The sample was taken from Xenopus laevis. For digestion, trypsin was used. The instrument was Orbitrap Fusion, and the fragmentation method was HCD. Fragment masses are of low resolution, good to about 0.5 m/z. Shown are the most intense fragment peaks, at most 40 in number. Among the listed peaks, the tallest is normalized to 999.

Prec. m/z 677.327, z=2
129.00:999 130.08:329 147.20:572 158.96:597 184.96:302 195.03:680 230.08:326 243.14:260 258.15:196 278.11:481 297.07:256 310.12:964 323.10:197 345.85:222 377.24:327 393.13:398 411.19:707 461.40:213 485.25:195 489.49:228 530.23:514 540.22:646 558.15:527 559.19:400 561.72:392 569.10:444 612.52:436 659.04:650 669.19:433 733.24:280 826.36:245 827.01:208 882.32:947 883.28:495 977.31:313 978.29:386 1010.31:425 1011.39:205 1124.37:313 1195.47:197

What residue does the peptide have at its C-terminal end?
Lysine [K].

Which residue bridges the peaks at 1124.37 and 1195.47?
Gap of 71.10 observed, consistent with residue mass 71.04 for alanine (A).

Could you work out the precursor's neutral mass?
Evaluating 2 × (m/z − 1.00728) gives 1352.639 Da.

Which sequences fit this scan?
SAANKGEGFDVMK
Confidence: very high, 99%

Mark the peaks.
  129.00 y1-H2O
  147.20 y1
  158.96 b2
  230.08 b3
  278.11 y2
  377.24 y3
  489.49 b10++
  882.32 y8
  883.28 y8 iso1
  977.31 b10
  1010.31 y9
  1011.39 y9 iso1
  1124.37 y10
  1195.47 y11

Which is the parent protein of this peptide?
Developmentally-regulated GTP-binding protein 2 (drg2.S, Q76FS4), residues 47 to 59.

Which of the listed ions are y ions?
y1, y2, y3, y8, y9, y10 and y11.